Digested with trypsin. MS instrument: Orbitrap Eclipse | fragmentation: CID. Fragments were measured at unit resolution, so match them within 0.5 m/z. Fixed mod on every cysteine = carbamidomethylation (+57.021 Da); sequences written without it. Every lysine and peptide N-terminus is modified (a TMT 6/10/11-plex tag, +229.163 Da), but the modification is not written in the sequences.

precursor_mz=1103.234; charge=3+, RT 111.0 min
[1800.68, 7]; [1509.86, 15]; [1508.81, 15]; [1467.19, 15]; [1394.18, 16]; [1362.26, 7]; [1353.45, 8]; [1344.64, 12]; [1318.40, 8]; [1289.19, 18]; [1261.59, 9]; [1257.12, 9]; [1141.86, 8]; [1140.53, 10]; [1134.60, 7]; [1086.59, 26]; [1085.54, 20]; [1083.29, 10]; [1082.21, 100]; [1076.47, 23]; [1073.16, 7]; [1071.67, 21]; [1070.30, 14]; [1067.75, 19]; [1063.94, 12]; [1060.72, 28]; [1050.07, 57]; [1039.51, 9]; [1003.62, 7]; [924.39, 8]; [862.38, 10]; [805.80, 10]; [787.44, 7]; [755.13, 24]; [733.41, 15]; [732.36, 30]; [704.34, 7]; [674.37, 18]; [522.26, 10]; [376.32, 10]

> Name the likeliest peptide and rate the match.
YEPIPFSASM(ox)NESTPTGITDHIAQVK
Assignment confidence: almost certain, 99%
Other candidates: none

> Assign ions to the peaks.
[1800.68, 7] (none); [1509.86, 15] (y(12) M+1); [1508.81, 15] (y(12)); [1467.19, 15] (b(25)^2); [1394.18, 16] (y(24)^2); [1362.26, 7] (none); [1353.45, 8] (b(23)^2); [1344.64, 12] (none); [1318.40, 8] (none); [1289.19, 18] (none); [1261.59, 9] (b(21)^2); [1257.12, 9] (none); [1141.86, 8] (none); [1140.53, 10] (y(8)); [1134.60, 7] (b(8)); [1086.59, 26] (none); [1085.54, 20] (none); [1083.29, 10] (none); [1082.21, 100] (none); [1076.47, 23] (none); [1073.16, 7] (none); [1071.67, 21] (none); [1070.30, 14] (none); [1067.75, 19] (none); [1063.94, 12] (none); [1060.72, 28] (none); [1050.07, 57] (none); [1039.51, 9] (y(7)); [1003.62, 7] (none); [924.39, 8] (none); [862.38, 10] (none); [805.80, 10] (y(13)^2); [787.44, 7] (y(5)); [755.13, 24] (y(12)^2); [733.41, 15] (b(4) M+1); [732.36, 30] (b(4)); [704.34, 7] (a(4)); [674.37, 18] (y(4)); [522.26, 10] (b(2)); [376.32, 10] (y(1))

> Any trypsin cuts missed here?
None present.

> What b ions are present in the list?
b2, b4, b8, b21, b23 and b25.

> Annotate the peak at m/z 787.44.
The annotation at m/z 787.44 is y(5), which stands for the last 5 residues (IAQVK), charge 1+.